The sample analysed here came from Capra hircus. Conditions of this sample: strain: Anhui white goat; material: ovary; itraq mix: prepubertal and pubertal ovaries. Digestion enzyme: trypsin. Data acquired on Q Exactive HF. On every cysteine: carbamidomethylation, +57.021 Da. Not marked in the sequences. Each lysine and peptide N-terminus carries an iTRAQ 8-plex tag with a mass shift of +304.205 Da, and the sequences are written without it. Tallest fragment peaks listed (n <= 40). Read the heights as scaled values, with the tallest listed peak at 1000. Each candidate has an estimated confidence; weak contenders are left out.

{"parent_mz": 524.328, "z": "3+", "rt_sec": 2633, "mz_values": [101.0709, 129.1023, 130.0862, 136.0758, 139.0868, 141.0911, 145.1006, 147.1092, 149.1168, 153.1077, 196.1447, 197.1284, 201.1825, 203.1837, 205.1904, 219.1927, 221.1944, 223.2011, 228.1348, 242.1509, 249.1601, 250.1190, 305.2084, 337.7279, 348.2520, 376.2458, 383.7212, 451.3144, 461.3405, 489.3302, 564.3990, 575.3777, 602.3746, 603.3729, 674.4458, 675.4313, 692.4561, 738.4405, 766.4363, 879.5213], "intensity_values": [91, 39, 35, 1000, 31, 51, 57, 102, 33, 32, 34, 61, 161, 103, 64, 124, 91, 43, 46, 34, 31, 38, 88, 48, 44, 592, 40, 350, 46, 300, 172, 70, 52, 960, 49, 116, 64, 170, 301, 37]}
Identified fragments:
Q immonium: 101.0709
Y immonium: 136.0758
internal IN: 228.1348
cleaved tag: 305.2084
a1: 348.2520
b1: 376.2458
y1: 451.3144
a2: 461.3405
b2: 489.3302
y2: 564.3990
a3: 575.3777
b3: 603.3729
y3-18: 674.4458
y3-17: 675.4313
y3: 692.4561
a4: 738.4405
b4: 766.4363
b5: 879.5213
First choice: AINYIQLK (99%)
PTMs: only the fixed ones
Formula: C59[13C]14H123N17[15N]2O18
Calculated monoisotopic mass: 1569.9704 Da
Explained intensity: 78%
Observed mass: 1569.962 Da
Residues whose order the peaks leave open: none